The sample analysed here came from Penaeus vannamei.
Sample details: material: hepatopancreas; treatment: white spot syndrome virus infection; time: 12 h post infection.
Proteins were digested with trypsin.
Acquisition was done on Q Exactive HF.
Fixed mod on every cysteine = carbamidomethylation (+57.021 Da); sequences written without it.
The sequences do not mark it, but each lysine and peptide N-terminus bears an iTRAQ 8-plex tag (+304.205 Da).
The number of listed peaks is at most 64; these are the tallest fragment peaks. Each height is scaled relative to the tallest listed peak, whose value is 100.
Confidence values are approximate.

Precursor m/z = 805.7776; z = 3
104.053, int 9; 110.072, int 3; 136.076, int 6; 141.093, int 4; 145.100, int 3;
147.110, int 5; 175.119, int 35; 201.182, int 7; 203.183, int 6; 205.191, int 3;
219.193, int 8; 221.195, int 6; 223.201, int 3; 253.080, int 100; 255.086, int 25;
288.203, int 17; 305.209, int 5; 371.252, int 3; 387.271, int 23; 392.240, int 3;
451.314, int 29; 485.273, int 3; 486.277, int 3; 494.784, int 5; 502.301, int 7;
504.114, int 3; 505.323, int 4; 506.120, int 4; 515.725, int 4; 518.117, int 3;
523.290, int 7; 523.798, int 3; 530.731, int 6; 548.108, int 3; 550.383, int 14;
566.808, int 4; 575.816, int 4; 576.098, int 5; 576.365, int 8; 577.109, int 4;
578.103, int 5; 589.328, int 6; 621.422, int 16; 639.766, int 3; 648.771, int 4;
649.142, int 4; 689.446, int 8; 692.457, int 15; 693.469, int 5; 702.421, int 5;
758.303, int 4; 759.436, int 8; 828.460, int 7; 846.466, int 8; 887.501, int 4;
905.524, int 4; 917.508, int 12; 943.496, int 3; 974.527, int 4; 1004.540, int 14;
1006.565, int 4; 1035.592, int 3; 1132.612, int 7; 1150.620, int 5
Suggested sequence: SIAIDTTGSMVDDIAAVK
Estimated confidence: near certain
Close rivals: none
Formula: C90[13C]14H179N25[15N]2O35S; Theoretical neutral mass: 2414.3188 Da; Species: Penaeus vannamei; Neutral mass: 2414.311 Da
Ions assigned: {"immonium M": 104.05, "intact tag": 305.21, "b1": 392.24, "y1": 451.31, "b2": 505.32, "y2": 550.38, "b3": 576.37, "y3": 621.42, "b4": 689.45, "y4": 692.46, "b6-H2O": 887.50, "b6": 905.52, "b7": 1006.57, "y7": 1035.59, "b9-H2O": 1132.61, "b9": 1150.62}